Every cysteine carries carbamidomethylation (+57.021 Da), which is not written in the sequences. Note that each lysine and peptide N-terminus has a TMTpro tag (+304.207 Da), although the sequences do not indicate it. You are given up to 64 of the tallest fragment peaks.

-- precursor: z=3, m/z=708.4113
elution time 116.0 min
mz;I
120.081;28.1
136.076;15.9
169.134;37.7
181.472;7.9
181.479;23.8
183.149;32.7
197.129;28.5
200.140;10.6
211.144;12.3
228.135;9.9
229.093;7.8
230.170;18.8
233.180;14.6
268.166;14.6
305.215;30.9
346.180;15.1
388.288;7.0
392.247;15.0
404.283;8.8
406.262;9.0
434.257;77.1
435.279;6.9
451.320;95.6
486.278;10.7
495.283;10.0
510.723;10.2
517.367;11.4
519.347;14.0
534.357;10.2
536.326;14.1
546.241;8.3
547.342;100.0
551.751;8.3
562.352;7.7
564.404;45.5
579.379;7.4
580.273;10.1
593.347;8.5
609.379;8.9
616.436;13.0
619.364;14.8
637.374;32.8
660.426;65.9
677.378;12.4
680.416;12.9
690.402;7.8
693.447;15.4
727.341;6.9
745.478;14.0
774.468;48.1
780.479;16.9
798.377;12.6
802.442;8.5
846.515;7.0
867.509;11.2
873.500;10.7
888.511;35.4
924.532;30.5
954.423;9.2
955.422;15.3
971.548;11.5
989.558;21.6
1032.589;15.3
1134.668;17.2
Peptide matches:
  EIINNTPLGSSELK (0.99)
PTMs: only the fixed ones
Formula: C81[13C]14H161N19[15N]4O30
Precursor mass error: -0.5 ppm
Share of listed intensity explained: 57%
Backbone bonds with an ion: 12 of 13
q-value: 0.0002
Source protein: IQ calmodulin-binding motif-containing protein 1 (Iqcb1, Q8BP00)
Location: 34-47
Residues whose order the peaks leave open: P7-L8
Peak assignments: 183.149 is internal-PL-CO | 200.140 is internal-IN-CO | 211.144 is internal-PL | 228.135 is internal-IN | 229.093 is internal-NN | 268.166 is internal-PLG | 305.215 is tag ion | 406.262 is a1 | 434.257 is b1 | 451.320 is y1 | 519.347 is a2 | 547.342 is b2 | 564.404 is y2 | 660.426 is b3 | 693.447 is y3 | 774.468 is b4 | 780.479 is y4 | 867.509 is y5 | 888.511 is b5 | 924.532 is y6 | 971.548 is b6-H2O | 989.558 is b6 | 1134.668 is y8

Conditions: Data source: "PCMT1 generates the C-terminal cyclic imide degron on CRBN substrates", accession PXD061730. The study's record names Homo sapiens and Mus musculus. Recorded for this sample: run type: fraction series; material: hippocampus; tmt channels: wild type and Crbn knockout mice (4 each); fraction: 10. Proteins were proteolysed with trypsin. The mass spectrometer used was Orbitrap Eclipse, with HCD as the fragmentation method.